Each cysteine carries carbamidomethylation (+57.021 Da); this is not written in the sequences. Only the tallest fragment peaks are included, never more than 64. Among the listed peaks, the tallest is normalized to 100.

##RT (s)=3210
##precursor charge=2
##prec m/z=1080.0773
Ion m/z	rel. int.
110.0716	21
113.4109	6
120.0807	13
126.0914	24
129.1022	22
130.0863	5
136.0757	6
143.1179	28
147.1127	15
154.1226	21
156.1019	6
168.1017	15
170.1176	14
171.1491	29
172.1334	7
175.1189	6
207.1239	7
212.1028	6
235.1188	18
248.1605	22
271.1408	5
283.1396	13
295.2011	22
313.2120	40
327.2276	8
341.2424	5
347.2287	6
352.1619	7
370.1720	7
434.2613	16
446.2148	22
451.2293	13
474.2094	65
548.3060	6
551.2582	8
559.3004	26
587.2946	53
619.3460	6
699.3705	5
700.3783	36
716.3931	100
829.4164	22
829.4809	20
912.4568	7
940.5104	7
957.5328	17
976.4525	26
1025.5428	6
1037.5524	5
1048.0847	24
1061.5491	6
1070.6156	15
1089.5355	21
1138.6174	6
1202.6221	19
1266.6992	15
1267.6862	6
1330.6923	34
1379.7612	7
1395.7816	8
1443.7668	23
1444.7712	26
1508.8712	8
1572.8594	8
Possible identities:
#1 (-17.03)-QQPHLLEM(+15.99)LIQLPANSVTK [confident]
Modifications: cyclisation to pyroglutamate on the N-terminus and oxidation on M8; Theoretical neutral mass: 2158.1456 Da; Precursor mass error: -2.6 ppm; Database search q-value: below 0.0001; Species: Mus musculus; Order taken from the database: Q1-H4
Peak identities: 716.3931 = y7, 474.2094 = b4, 587.2946 = b5, 700.3783 = b6, 1330.6923 = b11, 1444.7712 = b12 13C, 976.4525 = b8, 559.3004 = a5, 1048.0847 = precursor-CH4SO^2+, 1443.7668 = b12, 829.4164 = b7, 248.1605 = y2, 129.1022 = y1-H2O, 446.2148 = a4, 1089.5355 = b9, 110.0716 = H immonium, 829.4809 = y8, 1202.6221 = b10, 235.1188 = internal PH, 957.5328 = y9, 434.2613 = y4, 147.1127 = y1, 1070.6156 = y10, 283.1396 = internal PAN, 1395.7816 = y13-CH4SO, 1572.8594 = y14, 1508.8712 = y14-CH4SO, 370.1720 = internal PANS, 207.1239 = internal PH-CO, 1379.7612 = b12-CH4SO, 940.5104 = y9-NH3, 912.4568 = b8-CH4SO, 347.2287 = y3, 619.3460 = y6, 1061.5491 = a9, 1025.5428 = b9-CH4SO, 548.3060 = y5, 212.1028 = a2, 1138.6174 = b10-CH4SO, 130.0863 = y1-NH3, 699.3705 = y7-NH3

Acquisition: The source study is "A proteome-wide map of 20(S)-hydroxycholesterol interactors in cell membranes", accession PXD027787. The specimen is from Mus musculus. Sample details: strain: NIH3T3; material: cell lysate; extract: biotinylated 20(S)-hydroxycholesterol probe pulldown. The peptides result from digestion with trypsin. The method of fragmentation was HCD.